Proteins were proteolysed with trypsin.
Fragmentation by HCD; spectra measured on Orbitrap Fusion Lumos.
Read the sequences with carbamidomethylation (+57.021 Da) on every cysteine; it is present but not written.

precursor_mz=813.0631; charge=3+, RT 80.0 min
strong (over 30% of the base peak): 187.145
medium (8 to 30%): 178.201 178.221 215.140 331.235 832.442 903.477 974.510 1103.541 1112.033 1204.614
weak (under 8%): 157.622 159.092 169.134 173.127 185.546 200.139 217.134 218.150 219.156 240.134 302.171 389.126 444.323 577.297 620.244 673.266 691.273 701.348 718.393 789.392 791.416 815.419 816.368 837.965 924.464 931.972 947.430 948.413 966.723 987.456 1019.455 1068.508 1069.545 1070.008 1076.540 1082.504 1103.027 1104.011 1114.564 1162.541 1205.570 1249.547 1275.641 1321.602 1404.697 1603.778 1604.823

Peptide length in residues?
23 residues in total.

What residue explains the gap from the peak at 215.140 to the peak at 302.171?
They sit 87.031 apart, and that matches serine (S) (residue mass 87.032).

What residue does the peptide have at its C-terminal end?
K (lysine).

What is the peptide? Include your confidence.
TISGTDCVAKEATEAANCNLLAK
Probability: 99%

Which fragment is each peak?
187.145 -> a2, 1112.033 -> y21++, 215.140 -> b2, 1103.541 -> y10, 832.442 -> y7, 974.510 -> y9, 903.477 -> y8, 1204.614 -> y11, 331.235 -> y3, 1275.641 -> y12, 1404.697 -> y13, 218.150 -> y2, 718.393 -> y6, 302.171 -> b3, 1068.508 -> y20++, 1103.027 -> y21-H2O++, 1162.541 -> b11, 815.419 -> y7-NH3, 444.323 -> y4, 931.972 -> y17++, 389.126 -> NCN internal, 816.368 -> b8-H2O, 219.156 -> y2 isotope, 200.139 -> y2-H2O

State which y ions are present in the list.
y2, y3, y4, y6, y7, y8, y9, y10, y11, y12, y13, y17, y20 and y21.

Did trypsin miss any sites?
1 (after K10).

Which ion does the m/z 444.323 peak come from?
Identity of m/z 444.323: y4 - the last 4 residues (LLAK), charge 1+.